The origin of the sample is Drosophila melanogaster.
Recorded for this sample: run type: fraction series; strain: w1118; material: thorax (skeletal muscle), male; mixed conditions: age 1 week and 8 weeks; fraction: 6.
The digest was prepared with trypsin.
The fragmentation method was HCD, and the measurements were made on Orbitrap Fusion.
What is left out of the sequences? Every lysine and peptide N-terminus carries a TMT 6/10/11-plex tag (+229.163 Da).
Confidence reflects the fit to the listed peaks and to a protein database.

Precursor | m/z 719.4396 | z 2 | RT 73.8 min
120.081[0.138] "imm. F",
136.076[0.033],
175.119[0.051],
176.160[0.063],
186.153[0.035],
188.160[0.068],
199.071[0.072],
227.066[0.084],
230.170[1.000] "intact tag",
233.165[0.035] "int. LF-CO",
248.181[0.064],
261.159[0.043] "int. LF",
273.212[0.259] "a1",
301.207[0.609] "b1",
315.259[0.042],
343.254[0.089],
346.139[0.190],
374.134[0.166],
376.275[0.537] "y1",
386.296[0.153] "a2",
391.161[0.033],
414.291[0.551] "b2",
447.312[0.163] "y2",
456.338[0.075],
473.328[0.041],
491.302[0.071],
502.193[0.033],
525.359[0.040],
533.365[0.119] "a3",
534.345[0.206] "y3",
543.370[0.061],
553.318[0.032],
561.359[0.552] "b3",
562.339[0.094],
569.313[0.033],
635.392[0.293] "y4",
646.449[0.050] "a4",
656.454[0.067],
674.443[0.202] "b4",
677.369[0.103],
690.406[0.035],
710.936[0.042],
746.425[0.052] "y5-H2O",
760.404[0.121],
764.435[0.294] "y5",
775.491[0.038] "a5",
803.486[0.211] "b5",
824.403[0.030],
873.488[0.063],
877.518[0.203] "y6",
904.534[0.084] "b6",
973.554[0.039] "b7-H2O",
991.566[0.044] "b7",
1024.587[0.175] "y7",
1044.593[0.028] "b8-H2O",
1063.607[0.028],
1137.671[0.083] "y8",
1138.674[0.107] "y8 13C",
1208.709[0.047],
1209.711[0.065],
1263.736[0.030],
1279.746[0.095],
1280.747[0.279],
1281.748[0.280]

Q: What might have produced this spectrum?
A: ALFIETSAK - 99%

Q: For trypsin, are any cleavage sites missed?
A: It has none.

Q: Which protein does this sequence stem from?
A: Rab-related protein 4 (Rab18, O18337), residues 141 to 149.

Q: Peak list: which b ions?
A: b1, b2, b3, b4, b5, b6 and b7.